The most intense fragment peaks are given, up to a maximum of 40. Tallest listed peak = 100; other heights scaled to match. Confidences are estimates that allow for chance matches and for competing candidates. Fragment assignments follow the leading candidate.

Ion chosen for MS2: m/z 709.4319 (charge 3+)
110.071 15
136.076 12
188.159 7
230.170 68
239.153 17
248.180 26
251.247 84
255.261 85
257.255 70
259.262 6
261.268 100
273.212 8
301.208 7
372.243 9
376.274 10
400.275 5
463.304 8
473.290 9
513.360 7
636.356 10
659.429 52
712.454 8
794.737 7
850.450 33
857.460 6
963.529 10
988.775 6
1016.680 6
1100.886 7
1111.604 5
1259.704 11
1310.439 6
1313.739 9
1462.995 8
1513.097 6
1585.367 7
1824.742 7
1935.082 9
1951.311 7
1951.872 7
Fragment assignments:
376.274: y1
463.304: y2
659.429: y4
1016.680: y5
301.208: b1
372.243: b2
473.290: b3
636.356: b4
850.450: b6
963.529: b7
273.212: a1
136.076: imm. Y
230.170: cleaved tag
Assignment: (tmt)-AATYVDLFK(tmt)PVSK(tmt)
Probability correct: 99%
Other contenders: none close
Monoisotopic mass: 2125.2756 Da
Precursor mass error: -0.8 ppm
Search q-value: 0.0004
Protein: Dynein heavy chain 2, cytosolic (MGAL_10B083527, A0A8B6GVD5)
Location: 172-184
Species: Mytilus galloprovincialis
Observed mass: 2125.274 Da

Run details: In terms of species, the sample is from Mytilus galloprovincialis. Sample details: run type: fraction series; material: gills; mixed conditions: control, solvent control (acetone) and TDCPP 10 µg/L at 7 and 28 days; extract: high pH reversed-phase peptide fraction; fraction: fraction 8. The enzyme used for digestion was trypsin. Spectra from LTQ Orbitrap Elite.